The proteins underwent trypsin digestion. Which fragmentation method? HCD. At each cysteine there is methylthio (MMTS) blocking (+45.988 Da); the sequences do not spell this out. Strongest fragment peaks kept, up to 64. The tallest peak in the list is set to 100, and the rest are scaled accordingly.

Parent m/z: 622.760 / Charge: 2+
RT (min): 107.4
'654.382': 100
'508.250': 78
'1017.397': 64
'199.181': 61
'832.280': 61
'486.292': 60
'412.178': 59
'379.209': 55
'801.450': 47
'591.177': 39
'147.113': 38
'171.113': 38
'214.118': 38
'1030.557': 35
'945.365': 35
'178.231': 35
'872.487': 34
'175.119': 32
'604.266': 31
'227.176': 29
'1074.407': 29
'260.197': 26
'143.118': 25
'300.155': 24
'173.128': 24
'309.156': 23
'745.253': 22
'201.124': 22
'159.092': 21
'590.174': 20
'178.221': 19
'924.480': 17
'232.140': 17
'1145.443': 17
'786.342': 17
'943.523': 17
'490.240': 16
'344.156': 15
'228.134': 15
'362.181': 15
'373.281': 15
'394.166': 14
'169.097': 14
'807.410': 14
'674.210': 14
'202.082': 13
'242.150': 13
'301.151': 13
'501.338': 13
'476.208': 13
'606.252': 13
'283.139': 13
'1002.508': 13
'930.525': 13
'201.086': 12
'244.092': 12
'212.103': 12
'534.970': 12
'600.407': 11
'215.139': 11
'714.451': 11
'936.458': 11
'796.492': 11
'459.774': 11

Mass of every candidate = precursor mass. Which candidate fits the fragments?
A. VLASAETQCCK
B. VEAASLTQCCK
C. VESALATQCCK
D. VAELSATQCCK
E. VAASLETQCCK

D. b and y ions with a match: 3 for A, 5 for B, 4 for C, 9 for D and 6 for E.

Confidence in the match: 99%
Peaks accounted for: {"832.280": "y7", "147.113": "y1", "171.113": "b2", "945.365": "y8", "1074.407": "y9", "143.118": "a2", "300.155": "b3", "745.253": "y6", "1145.443": "y10", "674.210": "y5"}